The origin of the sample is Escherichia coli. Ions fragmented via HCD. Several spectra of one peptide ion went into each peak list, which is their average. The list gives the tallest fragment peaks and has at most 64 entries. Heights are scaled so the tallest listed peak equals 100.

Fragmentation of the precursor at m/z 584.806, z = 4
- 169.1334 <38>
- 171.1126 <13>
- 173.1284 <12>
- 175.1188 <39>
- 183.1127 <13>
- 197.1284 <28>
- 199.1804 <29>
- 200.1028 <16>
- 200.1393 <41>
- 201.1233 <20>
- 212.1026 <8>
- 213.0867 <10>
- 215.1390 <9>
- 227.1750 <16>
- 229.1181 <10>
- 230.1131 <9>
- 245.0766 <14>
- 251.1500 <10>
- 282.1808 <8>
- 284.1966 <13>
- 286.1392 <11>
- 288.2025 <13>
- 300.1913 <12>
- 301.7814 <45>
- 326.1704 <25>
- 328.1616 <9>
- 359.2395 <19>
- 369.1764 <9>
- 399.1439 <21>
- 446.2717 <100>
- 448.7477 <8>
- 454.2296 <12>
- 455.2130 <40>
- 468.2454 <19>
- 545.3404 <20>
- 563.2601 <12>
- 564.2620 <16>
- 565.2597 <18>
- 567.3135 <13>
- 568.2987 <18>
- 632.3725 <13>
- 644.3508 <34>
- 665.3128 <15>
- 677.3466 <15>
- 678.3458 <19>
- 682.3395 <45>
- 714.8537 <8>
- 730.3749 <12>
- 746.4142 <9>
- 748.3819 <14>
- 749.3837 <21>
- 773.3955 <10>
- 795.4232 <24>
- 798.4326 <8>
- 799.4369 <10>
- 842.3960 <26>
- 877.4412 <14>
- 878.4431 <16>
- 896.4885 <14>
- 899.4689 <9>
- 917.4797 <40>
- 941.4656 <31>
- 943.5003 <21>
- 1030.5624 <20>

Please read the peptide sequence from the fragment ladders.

Precursor m/z 584.806 at 4+ works out to 2335.195 Da neutral mass.

y-ion ladder, read starting at the C-terminus, from H2O plus a proton (19.018):
y1 175.1188: +156.1010 = R
y2 288.2025: +113.0837 = L/I
y3 359.2395: +71.0370 = A
y4 446.2717: +87.0322 = S
y5 545.3404: +99.0687 = V
y6 632.3725: +87.0321 = S
y? 746.4142: +114.0417 = tentatively N, or G + G
y? 917.4797: +171.0655 = a gap that could be G + N
y? 1030.5624: +113.0827 = L/I
MH+ exceeds the last y ion by 1305.64, corresponding to a gap, not read here

b ladder from the N-terminus, baseline proton = 1.007:
b2 197.1284: +196.1211 = a gap that could be P + V
b3 326.1704: +129.0420 = E
b4 455.2130: +129.0426 = E
b5 568.2987: +113.0857 = L/I
b6 682.3395: +114.0408 = N
b7 795.4232: +113.0837 = L/I

Across the two ladders, b 795.4232 to the complement of y 1030.5624: 511.22 = a gap, not read here

These singly charged ions give only part of the sequence: [gap 196.1211]EELNL[gap 511.22]L[gap 171.0655][gap 114.0417]SVSALR. Read L as L or I.

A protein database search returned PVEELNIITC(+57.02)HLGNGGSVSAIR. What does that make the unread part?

PV weighs 196.121, for the gap of 196.1211.
ITC(+57.02)H weighs 511.221, for the gap of 511.22.
GN weighs 171.064, for the gap of 171.0655.
GG weighs 114.043, for the gap of 114.0417.
Whole peptide: calculated 2335.195 Da, measured 2335.195.

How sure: very high
Assigned peaks:
ion	m/z
y1	175.1188
y2	288.2025
y3	359.2395
y4	446.2717
y5	545.3404
y6	632.3725
y8	746.4142
y10	917.4797
y11	1030.5624
y14^2	714.8537
b2	197.1284
b3	326.1704
b4	455.2130
b5	568.2987
b6	682.3395
b7	795.4232
y10-H2O	899.4689
b6-NH3	665.3128
a2	169.1334
int. LG	171.1126
int. II-CO	199.1804
int. VE-CO	201.1233
int. IT	215.1390
int. II	227.1750
int. VE	229.1181
int. HL	251.1500
int. TC(+57.02)H	399.1439